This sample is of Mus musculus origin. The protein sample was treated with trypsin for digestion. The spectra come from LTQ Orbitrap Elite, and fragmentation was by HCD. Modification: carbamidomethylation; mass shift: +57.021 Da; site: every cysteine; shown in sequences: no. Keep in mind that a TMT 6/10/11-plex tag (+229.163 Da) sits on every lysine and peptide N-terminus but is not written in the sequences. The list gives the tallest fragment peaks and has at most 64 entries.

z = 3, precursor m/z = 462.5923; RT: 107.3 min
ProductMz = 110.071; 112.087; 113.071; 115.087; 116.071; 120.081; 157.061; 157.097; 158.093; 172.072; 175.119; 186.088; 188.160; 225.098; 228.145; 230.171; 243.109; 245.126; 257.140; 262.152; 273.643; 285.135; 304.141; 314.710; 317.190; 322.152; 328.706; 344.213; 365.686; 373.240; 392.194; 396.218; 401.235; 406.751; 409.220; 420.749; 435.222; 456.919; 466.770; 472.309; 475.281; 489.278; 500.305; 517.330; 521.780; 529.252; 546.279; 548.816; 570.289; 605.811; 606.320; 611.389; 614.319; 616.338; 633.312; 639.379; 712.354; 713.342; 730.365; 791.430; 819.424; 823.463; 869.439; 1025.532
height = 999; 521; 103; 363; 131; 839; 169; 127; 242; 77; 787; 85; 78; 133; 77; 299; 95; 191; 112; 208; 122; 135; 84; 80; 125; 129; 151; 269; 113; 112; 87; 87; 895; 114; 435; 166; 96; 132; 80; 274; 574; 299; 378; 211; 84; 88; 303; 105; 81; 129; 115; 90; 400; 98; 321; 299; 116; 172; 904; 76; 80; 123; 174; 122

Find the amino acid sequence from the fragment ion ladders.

Taking the precursor at m/z 462.5923 with its charge of 3+, we get a neutral mass of 1384.755 Da.

y ions in order from the C-terminus, measured from water plus a proton (19.018):
y1 175.119: +156.101 = R
y2 262.152: +87.033 = S
y3 409.220: +147.068 = F
y4 546.279: +137.059 = H
y5 633.312: +87.033 = S
y6 730.365: +97.053 = P
End of the y ladder to MH+: 655.40 = an unresolved gap

Stepping through the b ions from the N-terminus, beginning from a proton (1.007):
b1 344.213: +343.206 = N with the terminal +229.16
b2 401.235: +57.022 = G
b3 500.305: +99.070 = V

Given the precursor mass, the b ion at 500.305 and the y ion at 730.365 break bonds that are 156.10 apart: R

With a calculated mass of 1384.753 Da, NGVRPSHFSR is the matched peptide.

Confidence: 0.99
Peak assignments:
110.07	imm H
112.09	imm R-NH3
120.08	imm F
157.10	internal-GV
158.09	y1-NH3
175.12	y1
225.10	internal-SH
230.17	intact tag
245.13	y2-NH3
257.14	internal-HF-CO
262.15	y2
273.64	y4²⁺
285.14	internal-HF
304.14	internal-PSH-H2O
322.15	internal-PSH
328.71	b4²⁺
344.21	b1
365.69	y6²⁺
373.24	a2
392.19	y3-NH3
401.24	b2
409.22	y3
420.75	b6²⁺
435.22	y7-NH3²⁺
456.92	precursor-NH3³⁺
472.31	a3
489.28	b7²⁺
500.31	b3
521.78	y9²⁺
529.25	y4-NH3
546.28	y4
633.31	y5
639.38	b4-NH3
712.35	y6-H2O
713.34	y6-NH3
730.37	y6
823.46	b6-NH3
869.44	y7-NH3
1025.53	y9-NH3